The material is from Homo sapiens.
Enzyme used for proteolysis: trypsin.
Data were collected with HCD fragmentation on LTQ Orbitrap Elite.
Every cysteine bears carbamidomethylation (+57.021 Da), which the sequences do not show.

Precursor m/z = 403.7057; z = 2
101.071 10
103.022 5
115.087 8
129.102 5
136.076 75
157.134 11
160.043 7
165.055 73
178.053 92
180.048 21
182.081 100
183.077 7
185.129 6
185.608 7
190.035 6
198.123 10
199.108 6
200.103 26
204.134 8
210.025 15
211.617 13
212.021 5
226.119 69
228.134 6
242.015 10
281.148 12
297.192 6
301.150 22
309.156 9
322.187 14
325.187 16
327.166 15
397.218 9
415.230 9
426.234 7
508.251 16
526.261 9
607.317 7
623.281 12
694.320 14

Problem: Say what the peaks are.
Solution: {"y1": 182.081, "y2": 281.148, "b2": 200.103, "b3": 301.150, "b5": 526.261, "b2-NH3": 183.077, "b5-H2O": 508.251, "internal QTP-H2O": 309.156, "internal PQV": 325.187, "internal QTP": 327.166, "internal TPQV": 426.234, "immonium Q": 101.071, "immonium Y": 136.076}

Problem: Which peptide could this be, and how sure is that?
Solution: AQTPQVY (90%)

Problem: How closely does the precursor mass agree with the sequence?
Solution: The mass error is -0.2 ppm, as the calculated m/z is 403.7058.

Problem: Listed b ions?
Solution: b2, b3 and b5.